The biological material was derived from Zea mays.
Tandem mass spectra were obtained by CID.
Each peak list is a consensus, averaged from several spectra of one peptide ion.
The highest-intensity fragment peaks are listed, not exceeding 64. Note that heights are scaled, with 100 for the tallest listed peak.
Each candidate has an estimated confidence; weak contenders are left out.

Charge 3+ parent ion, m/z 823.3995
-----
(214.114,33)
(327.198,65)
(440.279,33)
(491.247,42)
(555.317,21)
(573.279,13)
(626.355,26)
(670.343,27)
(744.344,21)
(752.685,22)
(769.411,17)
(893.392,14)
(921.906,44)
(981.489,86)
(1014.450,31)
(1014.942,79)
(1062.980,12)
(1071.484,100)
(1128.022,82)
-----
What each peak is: b2 at 214.114; b3 at 327.198; b4 at 440.279; y9^2+ at 491.247; y5 at 555.317; b5 at 626.355; y6 at 670.343; b13^2+ at 744.344; y7 at 769.411; y16^2+ at 893.392; y17^2+ at 921.906; y9 at 981.489; y18^2+ at 1014.942; y19-NH3^2+ at 1062.980; y19^2+ at 1071.484; y20^2+ at 1128.022
Candidate: NVIIWGN(+0.98)HSSSQYPDVN(+0.98)HATVK (prob. 0.70) / NVIIWGNHSSSQ(+0.98)YPDVN(+0.98)HATVK (prob. 0.20)
From protein: Malate dehydrogenase, cytoplasmic (Q08062) | Protein's organism: Zea mays